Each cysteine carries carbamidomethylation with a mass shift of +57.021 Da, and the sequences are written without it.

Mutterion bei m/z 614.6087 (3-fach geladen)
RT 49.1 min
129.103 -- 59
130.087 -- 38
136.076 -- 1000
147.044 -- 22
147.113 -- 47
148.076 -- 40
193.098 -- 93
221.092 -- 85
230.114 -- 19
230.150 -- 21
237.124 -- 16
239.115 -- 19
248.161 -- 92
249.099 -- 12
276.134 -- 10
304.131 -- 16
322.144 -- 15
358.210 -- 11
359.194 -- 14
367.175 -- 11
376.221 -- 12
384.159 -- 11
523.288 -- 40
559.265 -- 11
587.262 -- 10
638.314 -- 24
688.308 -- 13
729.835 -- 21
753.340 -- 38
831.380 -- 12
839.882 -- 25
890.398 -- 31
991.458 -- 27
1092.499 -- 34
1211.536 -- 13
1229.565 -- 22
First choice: YGYTQHTTHDDFQTK, probability 0.99
Mods: none | Elemental formula: C81H112N22O28 | Monoisotopic mass: 1840.8016 Da | Precursor error: +1.4 ppm | Bond coverage: 13 of 14 | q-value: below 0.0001 | Precursor neutral mass: 1840.804 Da | Residues whose order the peaks leave open: T4-Q5
Fragment ions: y1-H2O (129.103); y1-NH3 (130.087); imm Y (136.076); y1 (147.113); a2 (193.098); b2 (221.092); int(TQ) (230.114); y2-H2O (230.150); int(HT) (239.115); y2 (248.161); int(FQ) (276.134); y3-H2O (358.210); y3-NH3 (359.194); int(TQH) (367.175); y3 (376.221); b3 (384.159); y4 (523.288); y5 (638.314); y12^2+ (729.835); y6 (753.340); y14^2+ (839.882); y7 (890.398); y8 (991.458); y9 (1092.499); y10-H2O (1211.536); y10 (1229.565)

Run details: The study covers Leishmania tarentolae and Trypanosoma cruzi cruzi. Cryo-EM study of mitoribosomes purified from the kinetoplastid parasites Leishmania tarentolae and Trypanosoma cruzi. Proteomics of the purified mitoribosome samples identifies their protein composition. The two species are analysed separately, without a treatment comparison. The enzyme used for digestion was trypsin. Run on Q Exactive, fragmented with HCD.